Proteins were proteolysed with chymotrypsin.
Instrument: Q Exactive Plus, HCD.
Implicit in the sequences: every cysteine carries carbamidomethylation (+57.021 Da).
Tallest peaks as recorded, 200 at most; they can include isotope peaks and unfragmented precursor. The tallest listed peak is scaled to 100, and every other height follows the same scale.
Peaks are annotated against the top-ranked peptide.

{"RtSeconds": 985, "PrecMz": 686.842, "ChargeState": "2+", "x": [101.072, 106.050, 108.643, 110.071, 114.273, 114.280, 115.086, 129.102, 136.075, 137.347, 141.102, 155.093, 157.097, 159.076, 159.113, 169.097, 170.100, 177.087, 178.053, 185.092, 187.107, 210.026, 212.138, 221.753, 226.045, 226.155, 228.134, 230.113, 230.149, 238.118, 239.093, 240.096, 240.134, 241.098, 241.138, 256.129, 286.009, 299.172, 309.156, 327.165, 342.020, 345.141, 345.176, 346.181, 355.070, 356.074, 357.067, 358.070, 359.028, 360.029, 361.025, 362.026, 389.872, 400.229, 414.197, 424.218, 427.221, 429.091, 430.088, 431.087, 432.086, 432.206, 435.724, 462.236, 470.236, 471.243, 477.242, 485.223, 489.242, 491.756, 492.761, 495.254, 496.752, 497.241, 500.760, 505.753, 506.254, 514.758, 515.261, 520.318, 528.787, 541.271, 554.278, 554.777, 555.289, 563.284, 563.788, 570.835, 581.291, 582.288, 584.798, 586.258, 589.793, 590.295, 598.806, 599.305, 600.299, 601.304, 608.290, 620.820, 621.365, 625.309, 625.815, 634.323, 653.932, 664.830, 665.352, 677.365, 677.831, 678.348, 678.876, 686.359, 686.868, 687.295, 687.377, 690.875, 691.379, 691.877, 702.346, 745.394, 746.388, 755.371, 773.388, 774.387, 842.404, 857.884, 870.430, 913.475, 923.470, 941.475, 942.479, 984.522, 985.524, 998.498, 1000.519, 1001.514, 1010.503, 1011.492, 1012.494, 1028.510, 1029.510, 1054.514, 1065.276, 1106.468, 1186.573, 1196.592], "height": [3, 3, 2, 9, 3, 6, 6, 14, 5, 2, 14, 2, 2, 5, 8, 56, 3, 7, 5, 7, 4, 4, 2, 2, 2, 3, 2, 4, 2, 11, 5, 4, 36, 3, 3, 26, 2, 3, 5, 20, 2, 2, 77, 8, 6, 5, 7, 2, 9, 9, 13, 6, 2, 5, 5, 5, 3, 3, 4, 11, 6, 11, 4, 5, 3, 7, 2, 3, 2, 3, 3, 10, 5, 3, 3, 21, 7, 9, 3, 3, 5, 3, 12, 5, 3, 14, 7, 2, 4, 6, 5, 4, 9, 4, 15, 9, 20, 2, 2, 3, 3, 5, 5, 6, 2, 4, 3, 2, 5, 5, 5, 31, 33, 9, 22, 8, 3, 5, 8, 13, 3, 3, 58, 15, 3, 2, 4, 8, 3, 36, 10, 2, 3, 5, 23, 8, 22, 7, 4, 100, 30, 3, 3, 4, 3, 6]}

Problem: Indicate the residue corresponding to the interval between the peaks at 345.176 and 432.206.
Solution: The observed gap, 87.030, agrees with the residue mass of serine (S), 87.032.

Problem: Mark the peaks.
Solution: [(101.072, "imm(Q)"), (106.050, "y(1)"), (129.102, "internal VG-CO"), (157.097, "internal VG"), (159.076, "y(2)-H2O"), (159.113, "a(2)"), (169.097, "b(2)-H2O"), (170.100, "b(2)-H2O 13C"), (177.087, "y(2)"), (185.092, "internal SP"), (187.107, "b(2)"), (230.113, "y(3)-H2O"), (238.118, "internal SAP-H2O"), (240.134, "internal APA"), (241.138, "internal APA 13C"), (256.129, "internal SAP"), (327.165, "y(4)-H2O"), (345.176, "y(4)"), (346.181, "y(4) 13C"), (400.229, "b(4)"), (414.197, "y(5)-H2O"), (424.218, "internal PASPA"), (432.206, "y(5)"), (435.724, "b(9)++"), (462.236, "b(10)-H2O++"), (471.243, "b(10)++"), (495.254, "internal PASPAA"), (505.753, "b(11)-H2O++"), (506.254, "b(11)-H2O++ 13C"), (514.758, "b(11)++"), (515.261, "b(11)++ 13C"), (554.278, "b(12)-H2O++"), (554.777, "b(12)-H2O++ 13C"), (563.284, "b(12)++"), (563.788, "b(12)++ 13C"), (582.288, "y(7)-H2O"), (589.793, "b(13)-H2O++"), (590.295, "b(13)-H2O++ 13C"), (598.806, "b(13)++"), (599.305, "b(13)++ 13C"), (600.299, "y(7)"), (601.304, "y(7) 13C"), (625.309, "b(14)-H2O++"), (625.815, "b(14)-H2O++ 13C"), (634.323, "b(14)++"), (677.831, "p-H2O++"), (702.346, "b(7)"), (745.394, "a(8)"), (755.371, "b(8)-H2O"), (773.388, "b(8)"), (774.387, "b(8) 13C"), (923.470, "b(10)-H2O"), (941.475, "b(10)"), (942.479, "b(10) 13C"), (1000.519, "a(11)"), (1001.514, "a(11) 13C"), (1010.503, "b(11)-H2O"), (1011.492, "b(11)-NH3"), (1012.494, "b(11)-NH3 13C"), (1028.510, "b(11)"), (1029.510, "b(11) 13C"), (1186.573, "y(13)"), (1196.592, "b(13)")]

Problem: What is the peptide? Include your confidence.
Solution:
1) SVGRQSSAPASPAAS 99%

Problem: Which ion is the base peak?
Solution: The ion b(11) accounts for m/z 1028.510: the first 11 residues (SVGRQSSAPAS), charge 1+.

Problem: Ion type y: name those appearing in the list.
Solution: y1, y2, y4, y5, y7 and y13.

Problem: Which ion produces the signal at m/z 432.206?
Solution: The signal at m/z 432.206 is annotated y(5): the last 5 residues (SPAAS), charge 1+.

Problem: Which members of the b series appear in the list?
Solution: b2, b4, b7, b8, b9, b10, b11, b12, b13 and b14.